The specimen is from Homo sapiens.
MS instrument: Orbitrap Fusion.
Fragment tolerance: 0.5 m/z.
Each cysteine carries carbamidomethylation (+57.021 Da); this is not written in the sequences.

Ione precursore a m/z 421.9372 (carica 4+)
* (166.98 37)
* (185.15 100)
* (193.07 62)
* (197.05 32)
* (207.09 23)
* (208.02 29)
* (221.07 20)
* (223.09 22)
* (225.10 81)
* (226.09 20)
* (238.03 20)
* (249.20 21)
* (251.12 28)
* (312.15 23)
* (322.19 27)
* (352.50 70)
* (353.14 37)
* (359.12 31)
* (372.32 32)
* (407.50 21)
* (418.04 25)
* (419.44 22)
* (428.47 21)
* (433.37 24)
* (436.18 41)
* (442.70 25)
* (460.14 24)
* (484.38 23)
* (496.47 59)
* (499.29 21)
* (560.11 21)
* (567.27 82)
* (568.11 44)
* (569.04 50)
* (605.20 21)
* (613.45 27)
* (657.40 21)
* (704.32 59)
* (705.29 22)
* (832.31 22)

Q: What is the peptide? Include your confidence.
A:
  FSHSGSYSQHMNHR[Label:13C(6)15N(4)], 0.99

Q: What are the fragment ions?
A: 185.15 is y1+; 322.19 is y2+; 436.18 is y3+; 567.27 is y4+; 704.32 is y5+; 832.31 is y6+; 460.14 is y7++; 657.40 is y11++; 484.38 is y12+++; 372.32 is b3+; 560.11 is b10++; 207.09 is a2+; 705.29 is y5+ isotope

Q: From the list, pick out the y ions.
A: y1, y2, y3, y4, y5, y6, y7, y11 and y12.

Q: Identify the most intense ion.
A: You are looking at y1+ at m/z 185.15, which corresponds to the last residue (R), charge 1+.

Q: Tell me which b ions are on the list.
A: b3 and b10.